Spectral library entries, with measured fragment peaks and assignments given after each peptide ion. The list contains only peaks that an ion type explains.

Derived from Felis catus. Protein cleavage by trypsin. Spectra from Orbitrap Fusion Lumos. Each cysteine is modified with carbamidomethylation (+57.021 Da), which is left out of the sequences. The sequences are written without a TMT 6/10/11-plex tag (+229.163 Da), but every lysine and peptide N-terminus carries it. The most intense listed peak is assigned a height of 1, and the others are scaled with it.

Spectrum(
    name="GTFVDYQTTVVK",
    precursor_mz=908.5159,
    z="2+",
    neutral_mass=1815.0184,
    productMz=[749.401,230.170,376.275,475.343,1067.629,535.306,899.504,1182.653,388.238,287.191,574.413,912.458,1040.521,360.243],
    I=[1.000,0.888,0.746,0.485,0.477,0.442,0.353,0.286,0.265,0.253,0.238,0.232,0.199,0.167],
    annotation=["b5","cleaved tag","y1","y2","y7","b3","p-H2O++","y8","b2","b1","y3","b6","b7","a2"]
)
Confidence: firm

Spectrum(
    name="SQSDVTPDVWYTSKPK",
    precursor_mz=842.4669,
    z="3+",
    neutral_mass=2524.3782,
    productMz=[473.328,230.170,847.436,1018.662,647.318,1158.579,1059.515,159.091,376.275,746.388,917.616,684.404,1181.731,733.938,839.982,1027.032,213.086,445.259],
    I=[1.000,0.846,0.708,0.450,0.436,0.412,0.407,0.365,0.277,0.239,0.213,0.191,0.191,0.184,0.182,0.182,0.181,0.167],
    annotation=["y2","cleaved tag","b6","y5","b4","b9","b8","Imm-W","y1","b5","y4","y7++","y6","y8++","y10++","b14++","PD internal","b2"]
)
Confidence: firm

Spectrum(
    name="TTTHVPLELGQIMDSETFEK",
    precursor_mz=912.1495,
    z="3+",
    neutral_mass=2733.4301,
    productMz=[769.439,670.370,554.813,230.169,1215.572,340.186,376.275,335.689,969.505,1084.533,753.432,703.895,652.383,385.224,533.312,505.317,741.445,490.292,211.143,642.375,183.148,433.749,638.348,453.270,882.473,639.866,110.071,611.355,1328.651,1108.621,120.080,1513.735,299.171,186.087,515.301,751.431,510.291,979.572,432.264,1197.568,326.684,1278.717,864.456,215.138,1221.702,243.133,760.439,101.070,334.107],
    I=[1.000,0.813,0.375,0.343,0.327,0.308,0.281,0.271,0.262,0.253,0.251,0.227,0.216,0.194,0.192,0.184,0.180,0.177,0.169,0.163,0.153,0.119,0.111,0.110,0.110,0.106,0.106,0.090,0.086,0.074,0.072,0.072,0.072,0.060,0.056,0.044,0.044,0.043,0.041,0.040,0.038,0.037,0.029,0.028,0.028,0.027,0.027,0.023,0.020],
    annotation=["b5","b4","b8++","cleaved tag","y8","PLE internal","y1","b4++","y6","y7","y4","b11++","y3","b5++","b3","y2","a5","b7++","PL internal","a4","PL-CO internal","b6++","PLELGQ internal","PLEL internal","y5","b10++","Imm-H","b9++","y9","b8","Imm-F","y11","LGQ internal","GQ internal","b3-H2O","b5-H2O","PLELG internal","b7","b2","y8-H2O","b4-H2O++","b10","y5-H2O","LE-CO internal","b9","LE internal","b12++","Imm-Q","MDS internal"]
)
Confidence: firm